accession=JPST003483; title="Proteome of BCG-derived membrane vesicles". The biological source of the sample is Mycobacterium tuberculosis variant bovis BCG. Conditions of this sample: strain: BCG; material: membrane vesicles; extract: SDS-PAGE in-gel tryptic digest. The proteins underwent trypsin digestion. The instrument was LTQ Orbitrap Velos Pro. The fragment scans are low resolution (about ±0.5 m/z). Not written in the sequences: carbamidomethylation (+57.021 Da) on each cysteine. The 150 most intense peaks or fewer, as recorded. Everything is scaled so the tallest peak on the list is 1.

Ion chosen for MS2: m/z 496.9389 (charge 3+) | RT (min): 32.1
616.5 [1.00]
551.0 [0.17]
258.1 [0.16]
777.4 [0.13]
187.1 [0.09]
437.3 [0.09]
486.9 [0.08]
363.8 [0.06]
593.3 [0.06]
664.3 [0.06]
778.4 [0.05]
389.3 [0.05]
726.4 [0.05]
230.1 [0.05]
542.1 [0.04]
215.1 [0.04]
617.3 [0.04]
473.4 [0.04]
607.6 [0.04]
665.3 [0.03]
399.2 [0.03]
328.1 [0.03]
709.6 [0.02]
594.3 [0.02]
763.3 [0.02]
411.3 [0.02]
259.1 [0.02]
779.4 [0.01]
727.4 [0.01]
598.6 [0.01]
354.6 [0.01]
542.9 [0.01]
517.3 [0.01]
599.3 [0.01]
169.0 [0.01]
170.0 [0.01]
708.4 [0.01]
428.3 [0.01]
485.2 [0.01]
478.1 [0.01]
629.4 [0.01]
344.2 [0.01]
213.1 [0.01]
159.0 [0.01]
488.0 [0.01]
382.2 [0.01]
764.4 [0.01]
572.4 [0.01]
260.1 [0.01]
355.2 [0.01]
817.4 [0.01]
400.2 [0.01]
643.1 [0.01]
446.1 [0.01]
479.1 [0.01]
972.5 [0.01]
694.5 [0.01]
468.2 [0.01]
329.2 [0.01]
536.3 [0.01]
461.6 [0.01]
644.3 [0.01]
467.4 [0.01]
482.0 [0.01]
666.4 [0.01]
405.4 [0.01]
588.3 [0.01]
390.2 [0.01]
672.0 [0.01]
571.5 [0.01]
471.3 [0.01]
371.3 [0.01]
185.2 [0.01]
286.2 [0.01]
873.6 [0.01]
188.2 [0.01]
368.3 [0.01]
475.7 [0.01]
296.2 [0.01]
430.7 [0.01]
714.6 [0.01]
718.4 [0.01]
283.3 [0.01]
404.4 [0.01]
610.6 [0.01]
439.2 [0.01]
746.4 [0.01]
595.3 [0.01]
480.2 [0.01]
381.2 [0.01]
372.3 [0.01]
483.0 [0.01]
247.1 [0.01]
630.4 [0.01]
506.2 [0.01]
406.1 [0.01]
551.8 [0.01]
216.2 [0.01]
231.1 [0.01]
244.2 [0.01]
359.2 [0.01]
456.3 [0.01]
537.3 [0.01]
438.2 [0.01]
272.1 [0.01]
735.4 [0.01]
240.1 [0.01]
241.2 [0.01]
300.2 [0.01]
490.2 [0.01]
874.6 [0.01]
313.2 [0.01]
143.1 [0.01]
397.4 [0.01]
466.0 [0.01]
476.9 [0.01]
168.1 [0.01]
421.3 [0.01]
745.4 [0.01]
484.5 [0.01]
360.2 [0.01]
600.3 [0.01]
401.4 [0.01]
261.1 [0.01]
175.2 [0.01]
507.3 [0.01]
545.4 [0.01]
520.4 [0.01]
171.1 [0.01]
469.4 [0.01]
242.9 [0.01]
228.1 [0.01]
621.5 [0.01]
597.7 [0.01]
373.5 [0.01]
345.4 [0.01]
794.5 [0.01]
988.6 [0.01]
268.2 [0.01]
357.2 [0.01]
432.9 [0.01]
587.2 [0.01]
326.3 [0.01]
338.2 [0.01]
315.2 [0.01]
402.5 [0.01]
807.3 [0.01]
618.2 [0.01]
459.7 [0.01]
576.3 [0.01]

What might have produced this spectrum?
AWMQVFPGTVKPK
Confidence in the match: 99%
Other possibilities: nothing close

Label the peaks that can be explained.
y3(2+) 187.1
y7 726.4
y7(2+) 363.8
y8(2+) 437.3
y9(2+) 486.9
y10(2+) 551.0
y11(2+) 616.5
y12(3+) 473.4
b2 258.1
b3 389.3
b6 763.3
a2 230.1
b3 isotope 390.2
y7 isotope 727.4
b6 isotope 764.4

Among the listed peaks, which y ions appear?
y3, y7, y8, y9, y10, y11 and y12.